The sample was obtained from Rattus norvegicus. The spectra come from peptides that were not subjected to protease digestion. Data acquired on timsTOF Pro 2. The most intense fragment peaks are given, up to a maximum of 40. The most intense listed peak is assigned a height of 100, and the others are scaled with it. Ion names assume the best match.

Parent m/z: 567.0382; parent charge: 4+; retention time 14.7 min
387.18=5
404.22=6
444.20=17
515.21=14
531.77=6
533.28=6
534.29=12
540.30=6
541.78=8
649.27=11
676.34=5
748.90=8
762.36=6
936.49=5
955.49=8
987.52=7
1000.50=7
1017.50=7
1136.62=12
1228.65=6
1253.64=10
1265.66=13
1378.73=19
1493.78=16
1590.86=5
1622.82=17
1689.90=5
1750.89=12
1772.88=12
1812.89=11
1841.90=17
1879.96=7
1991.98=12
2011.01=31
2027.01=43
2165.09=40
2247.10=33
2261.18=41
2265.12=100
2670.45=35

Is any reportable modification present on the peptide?
The answer is no.

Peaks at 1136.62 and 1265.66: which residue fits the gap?
Peak-to-peak difference 129.04; matches glutamate (E), residue mass 129.04.

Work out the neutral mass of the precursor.
A neutral mass of 2264.124 Da follows from (m/z − 1.00728) × 4.

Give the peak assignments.
* 387.18 = int EKE
* 444.20 = b7²⁺
* 515.21 = b4
* 540.30 = y9²⁺
* 541.78 = y18⁴⁺
* 676.34 = y17³⁺
* 1136.62 = y10
* 1265.66 = y11
* 1378.73 = y12
* 1493.78 = y13
* 1622.82 = y14
* 1750.89 = y15
* 1879.96 = y16
* 2011.01 = b17
* 2027.01 = y17
* 2265.12 = precursor

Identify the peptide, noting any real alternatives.
THFEKEDLEGHRTLFIGVH
Match confidence: confident, 99%